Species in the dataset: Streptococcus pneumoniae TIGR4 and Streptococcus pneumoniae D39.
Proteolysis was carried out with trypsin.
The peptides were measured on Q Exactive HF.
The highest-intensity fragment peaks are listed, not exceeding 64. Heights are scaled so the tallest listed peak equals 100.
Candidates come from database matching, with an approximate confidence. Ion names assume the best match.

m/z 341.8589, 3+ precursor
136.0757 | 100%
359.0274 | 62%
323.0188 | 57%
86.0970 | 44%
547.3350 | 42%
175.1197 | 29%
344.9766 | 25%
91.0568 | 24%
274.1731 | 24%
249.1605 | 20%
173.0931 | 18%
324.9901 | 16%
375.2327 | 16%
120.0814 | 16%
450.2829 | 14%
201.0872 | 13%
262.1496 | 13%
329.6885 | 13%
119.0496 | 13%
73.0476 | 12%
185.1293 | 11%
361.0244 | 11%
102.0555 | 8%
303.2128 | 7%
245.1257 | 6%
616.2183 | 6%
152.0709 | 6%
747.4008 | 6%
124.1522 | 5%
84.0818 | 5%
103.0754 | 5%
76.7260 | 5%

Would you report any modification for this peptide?
The answer is no.

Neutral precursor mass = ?
M = (m/z − 1.00728) × 3 = 1022.555 Da.

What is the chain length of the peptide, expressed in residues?
Residue count: 8.

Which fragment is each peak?
175.1197 = y1 +R; 303.2128 = y2 +K; 450.2829 = y3 +F; 547.3350 = y4 +P; 274.1731 = y4(2+); 747.4008 = y6 +AE; 329.6885 = y5-18(2+); 249.1605 = a2; 173.0931 = internal AE-28; 185.1293 = internal IA; 201.0872 = internal AE; 84.0818 = immonium K-17; 86.0970 = immonium L/I; 102.0555 = immonium E; 120.0814 = immonium F; 136.0757 = immonium Y

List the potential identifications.
1) YIAEPFKR 99%

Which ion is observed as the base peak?
Identity of m/z 136.0757: immonium Y - the immonium ion of tyrosine.

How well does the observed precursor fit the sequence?
The calculated m/z is 341.8589, so the error is 0.0 ppm.

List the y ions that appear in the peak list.
y1, y2, y3, y4 and y6.

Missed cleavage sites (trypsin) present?
missed=1; after K7.